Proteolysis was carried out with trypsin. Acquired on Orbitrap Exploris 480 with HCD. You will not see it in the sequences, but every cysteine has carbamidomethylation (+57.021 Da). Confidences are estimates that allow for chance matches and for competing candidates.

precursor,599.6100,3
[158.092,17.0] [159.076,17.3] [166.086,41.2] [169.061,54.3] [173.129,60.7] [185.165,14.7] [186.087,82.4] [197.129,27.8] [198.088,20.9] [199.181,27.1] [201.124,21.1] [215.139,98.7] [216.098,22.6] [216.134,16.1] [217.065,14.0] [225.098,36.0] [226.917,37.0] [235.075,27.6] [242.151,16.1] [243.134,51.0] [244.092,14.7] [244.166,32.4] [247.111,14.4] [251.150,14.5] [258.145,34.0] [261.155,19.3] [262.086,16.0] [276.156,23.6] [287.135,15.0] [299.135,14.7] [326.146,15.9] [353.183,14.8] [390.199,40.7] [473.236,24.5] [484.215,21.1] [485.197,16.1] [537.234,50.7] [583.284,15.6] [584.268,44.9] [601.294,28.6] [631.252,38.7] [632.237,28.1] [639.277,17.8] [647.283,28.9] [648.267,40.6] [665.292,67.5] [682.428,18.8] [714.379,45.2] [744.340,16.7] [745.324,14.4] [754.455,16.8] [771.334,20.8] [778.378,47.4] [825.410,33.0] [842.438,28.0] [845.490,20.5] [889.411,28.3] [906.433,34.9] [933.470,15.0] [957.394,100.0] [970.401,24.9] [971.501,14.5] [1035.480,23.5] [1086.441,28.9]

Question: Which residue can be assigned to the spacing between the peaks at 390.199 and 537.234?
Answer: It works out to 147.035, which fits methionine (M) with oxidation (residue mass 147.035).

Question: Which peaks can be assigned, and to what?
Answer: 276.156 [y2] | 390.199 [y3] | 537.234 [y4] | 665.292 [y5] | 778.378 [y6] | 906.433 [y7] | 1035.480 [y8] | 186.087 [b2] | 287.135 [b3] | 258.145 [y2-18] | 473.236 [y4-64] | 601.294 [y5-64] | 647.283 [y5-18] | 648.267 [y5-17] | 714.379 [y6-64] | 842.438 [y7-64] | 889.411 [y7-17] | 169.061 [b2-17] | 326.146 [b4-18] | 484.215 [b6-18] | 485.197 [b6-17] | 631.252 [b7-18] | 632.237 [b7-17] | 744.340 [b8-18] | 745.324 [b8-17] | 158.092 [a2] | 198.088 [GSA-18 internal] | 216.098 [GSA internal]

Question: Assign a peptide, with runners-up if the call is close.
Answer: ANTGSAM[Oxidation]LEQIQM[Oxidation]NEK
Chance of being right: 0.99

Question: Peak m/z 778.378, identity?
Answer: Peak m/z 778.378 -> y6: the last 6 residues (IQMNEK), charge 1+.

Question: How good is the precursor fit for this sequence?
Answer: Error in ppm: +0.1 (calculated m/z 599.6100).

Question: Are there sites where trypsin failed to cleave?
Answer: None present.